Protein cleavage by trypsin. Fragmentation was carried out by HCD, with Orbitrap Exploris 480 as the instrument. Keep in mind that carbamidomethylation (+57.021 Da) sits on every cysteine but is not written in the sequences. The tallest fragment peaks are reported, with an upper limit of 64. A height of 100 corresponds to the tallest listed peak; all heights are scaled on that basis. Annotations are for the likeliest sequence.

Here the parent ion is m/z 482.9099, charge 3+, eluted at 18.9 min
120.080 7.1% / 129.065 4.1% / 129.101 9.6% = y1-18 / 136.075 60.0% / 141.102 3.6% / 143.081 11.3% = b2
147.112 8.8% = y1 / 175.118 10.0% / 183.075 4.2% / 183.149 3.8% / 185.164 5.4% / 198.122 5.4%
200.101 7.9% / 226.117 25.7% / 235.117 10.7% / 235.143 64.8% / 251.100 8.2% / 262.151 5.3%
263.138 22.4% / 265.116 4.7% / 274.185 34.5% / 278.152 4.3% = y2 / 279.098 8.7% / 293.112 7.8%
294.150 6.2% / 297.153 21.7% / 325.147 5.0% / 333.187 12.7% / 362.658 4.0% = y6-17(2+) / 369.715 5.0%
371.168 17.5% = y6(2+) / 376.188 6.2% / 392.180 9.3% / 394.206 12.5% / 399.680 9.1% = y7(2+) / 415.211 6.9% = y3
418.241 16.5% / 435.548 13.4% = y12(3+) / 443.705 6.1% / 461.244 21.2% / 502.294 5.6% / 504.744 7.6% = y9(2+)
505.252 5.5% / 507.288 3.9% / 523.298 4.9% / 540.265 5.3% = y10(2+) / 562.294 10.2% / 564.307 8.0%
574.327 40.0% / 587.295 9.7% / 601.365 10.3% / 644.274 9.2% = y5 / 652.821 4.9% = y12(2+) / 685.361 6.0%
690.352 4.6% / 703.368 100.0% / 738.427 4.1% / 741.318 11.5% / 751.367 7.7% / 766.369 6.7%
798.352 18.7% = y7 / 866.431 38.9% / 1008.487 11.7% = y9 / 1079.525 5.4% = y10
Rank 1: AAPQAPLGPNDHMK - 0.90
Modifications: none
Elemental formula: C62H99N19O19S
Theoretical neutral mass: 1445.7085 Da
Explained intensity: 17%
Backbone bonds with an ion: 9 of 13
Measured neutral mass: 1445.708 Da
Peptide ends: one end was not made by the enzyme
Order not fixed by the main ion series: P3-Q4, P6-L7, N10-D11